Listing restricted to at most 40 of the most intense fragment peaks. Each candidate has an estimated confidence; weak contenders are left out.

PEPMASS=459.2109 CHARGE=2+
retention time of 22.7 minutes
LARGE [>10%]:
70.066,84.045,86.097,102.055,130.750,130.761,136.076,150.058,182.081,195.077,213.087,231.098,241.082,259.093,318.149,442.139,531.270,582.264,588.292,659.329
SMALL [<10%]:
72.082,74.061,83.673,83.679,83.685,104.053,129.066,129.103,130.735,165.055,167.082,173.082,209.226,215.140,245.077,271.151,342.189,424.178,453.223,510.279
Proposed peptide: EEAGGRPAM
Certainty: very strong
Modified residues: none | Formula: C36H60N12O14S | Monoisotopic mass: 916.4073 Da | Explained intensity: 66% | Backbone bonds with an ion: 5 of 8 | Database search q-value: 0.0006 | Source protein: Heterogeneous nuclear ribonucleoprotein U (HNRNPU, Q00839) | Protein positions: 45-53 | Organism: Homo sapiens | Order not fixed by the main ion series: G5-R6, P7-A8
Ions assigned: 70.066 imm. P, 84.045 imm. E-18, 102.055 a1, 104.053 imm. M, 129.066 internal AG, 150.058 y1, 231.098 a2, 241.082 b2-18, 259.093 b2, 271.151 internal GGR, 318.149 y3, 342.189 internal AGGR, 531.270 y5, 582.264 b6-18, 588.292 y6, 659.329 y7

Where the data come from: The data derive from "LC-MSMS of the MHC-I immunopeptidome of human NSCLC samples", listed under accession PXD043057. Sampled organism(s): Homo sapiens. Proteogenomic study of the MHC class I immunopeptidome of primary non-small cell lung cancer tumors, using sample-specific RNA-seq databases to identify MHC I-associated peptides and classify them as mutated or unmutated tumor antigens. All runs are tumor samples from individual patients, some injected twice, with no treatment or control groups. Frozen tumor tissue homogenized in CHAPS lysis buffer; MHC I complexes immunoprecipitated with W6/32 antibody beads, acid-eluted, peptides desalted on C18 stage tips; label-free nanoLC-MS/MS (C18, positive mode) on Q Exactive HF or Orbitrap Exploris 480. Recorded for this sample: material: lung tumor tissue; clinical group: non-small cell lung carcinoma; extract: MHC class I immunoprecipitation (W6/32), eluted peptides. There was no protease digestion in this experiment.